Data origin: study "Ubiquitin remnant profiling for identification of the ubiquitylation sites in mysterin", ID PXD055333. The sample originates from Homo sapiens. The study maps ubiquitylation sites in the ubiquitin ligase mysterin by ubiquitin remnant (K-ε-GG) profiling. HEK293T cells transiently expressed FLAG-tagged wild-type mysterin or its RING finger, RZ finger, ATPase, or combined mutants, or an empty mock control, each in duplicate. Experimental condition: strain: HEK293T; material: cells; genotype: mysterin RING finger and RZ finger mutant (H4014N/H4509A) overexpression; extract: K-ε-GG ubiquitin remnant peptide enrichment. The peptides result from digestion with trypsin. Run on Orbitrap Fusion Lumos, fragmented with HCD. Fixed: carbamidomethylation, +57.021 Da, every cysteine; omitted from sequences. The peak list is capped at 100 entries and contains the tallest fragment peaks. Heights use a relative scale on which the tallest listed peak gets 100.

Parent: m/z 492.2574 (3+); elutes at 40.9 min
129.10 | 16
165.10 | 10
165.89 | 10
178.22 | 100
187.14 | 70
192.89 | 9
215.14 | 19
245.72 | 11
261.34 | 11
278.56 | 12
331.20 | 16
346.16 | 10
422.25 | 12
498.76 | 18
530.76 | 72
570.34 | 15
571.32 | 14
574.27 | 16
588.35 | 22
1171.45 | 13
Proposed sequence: TILSPK[+114.0429]NM[+15.9949]EPSK
P(correct): 90%
Modified residues: a diglycine remnant of ubiquitin on K6 and oxidation on M8
Calculated mass: 1473.7497 Da
Share of listed intensity explained: 47%
Protein match: High affinity cationic amino acid transporter 1 (SLC7A1, P30825)
Organism: Homo sapiens
Residues whose order the peaks leave open: T1-I2, P5-E9, P10-K12
Peak annotations: y3 = 331.20, y8++ = 530.76, y9++ = 574.27, b2 = 215.14, y1-H2O = 129.10, y8-CH4SO++ = 498.76, a2 = 187.14